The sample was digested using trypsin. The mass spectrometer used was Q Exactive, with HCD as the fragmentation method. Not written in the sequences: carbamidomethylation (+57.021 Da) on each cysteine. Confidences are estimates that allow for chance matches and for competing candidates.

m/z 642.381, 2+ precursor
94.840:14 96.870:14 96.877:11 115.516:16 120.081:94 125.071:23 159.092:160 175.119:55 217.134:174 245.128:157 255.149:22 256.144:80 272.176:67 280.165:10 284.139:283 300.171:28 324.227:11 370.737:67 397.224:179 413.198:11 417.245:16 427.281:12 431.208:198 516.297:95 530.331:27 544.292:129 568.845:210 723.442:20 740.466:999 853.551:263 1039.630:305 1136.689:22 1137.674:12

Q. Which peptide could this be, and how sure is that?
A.
#1 FPWLPLLLER, almost certain

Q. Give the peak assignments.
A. 175.12: y1 | 417.25: y3 | 530.33: y4 | 740.47: y6 | 370.74: y6++ | 853.55: y7 | 427.28: y7++ | 1039.63: y8 | 1136.69: y9 | 568.85: y9++ | 245.13: b2 | 431.21: b3 | 544.29: b4 | 723.44: y6-NH3 | 413.20: b3-H2O | 217.13: a2 | 516.30: a4 | 256.14: int PW-CO | 272.18: int WL-CO | 284.14: int PW | 300.17: int WL | 324.23: int LPL | 397.22: int PWL | 120.08: immonium F | 159.09: immonium W

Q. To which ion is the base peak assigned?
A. You are looking at y6 at m/z 740.466, which corresponds to the last 6 residues (PLLLER), charge 1+.